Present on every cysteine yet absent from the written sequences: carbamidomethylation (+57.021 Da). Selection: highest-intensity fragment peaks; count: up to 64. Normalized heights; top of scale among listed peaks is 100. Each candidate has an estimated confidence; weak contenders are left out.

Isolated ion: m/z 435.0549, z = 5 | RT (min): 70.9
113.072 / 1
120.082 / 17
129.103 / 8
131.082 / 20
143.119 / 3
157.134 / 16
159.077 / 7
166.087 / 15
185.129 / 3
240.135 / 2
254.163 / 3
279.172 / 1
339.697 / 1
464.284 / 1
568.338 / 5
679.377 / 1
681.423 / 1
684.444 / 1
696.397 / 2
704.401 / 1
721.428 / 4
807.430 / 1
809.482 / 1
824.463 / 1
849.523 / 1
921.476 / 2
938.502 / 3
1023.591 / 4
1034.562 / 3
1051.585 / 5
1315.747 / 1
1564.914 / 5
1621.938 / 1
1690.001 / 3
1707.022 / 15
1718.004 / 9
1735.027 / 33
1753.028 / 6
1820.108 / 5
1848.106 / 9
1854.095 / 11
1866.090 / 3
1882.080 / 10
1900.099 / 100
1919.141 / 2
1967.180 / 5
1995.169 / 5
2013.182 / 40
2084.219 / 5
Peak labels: y1 +F = 166.09, y2 +L = 279.17, y4 +KG = 464.28, y6 +KE = 721.43, y7 +K = 849.52, y15 = 1900.10, y16 +L = 2013.18, y17 +A = 2084.22, b2 +SA = 159.08, y6-NH3 = 704.40, y11-NH3 = 1315.75, y15-H2O = 1882.08, y16-H2O = 1995.17, a2 = 131.08, internal AL-CO = 157.13, internal AL = 185.13, internal PR = 254.16, internal PRWK = 568.34, internal PRWKQ = 696.40, immonium F = 120.08
Possible peptides:
1) SALPRWKQQNIKKEKGLF (confidence 90%)
Modifications: none; Theoretical neutral mass: 2170.2375 Da; Matched intensity: 64%; Protein match: Villin-1 (Vil1, Q62468); Species: Mus musculus; Precursor neutral mass: 2170.238 Da; Stretches of unproven order: P4-I11, K13-E14, K15-G16

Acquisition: The biological material was derived from Mus musculus. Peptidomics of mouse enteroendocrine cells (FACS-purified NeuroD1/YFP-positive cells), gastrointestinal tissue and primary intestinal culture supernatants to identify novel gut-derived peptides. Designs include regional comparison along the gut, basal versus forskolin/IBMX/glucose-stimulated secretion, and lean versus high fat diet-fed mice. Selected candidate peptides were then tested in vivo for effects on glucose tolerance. Was there a digestion step? No, the peptides were measured without protease treatment. The mass spectrometer used for acquisition was Q Exactive.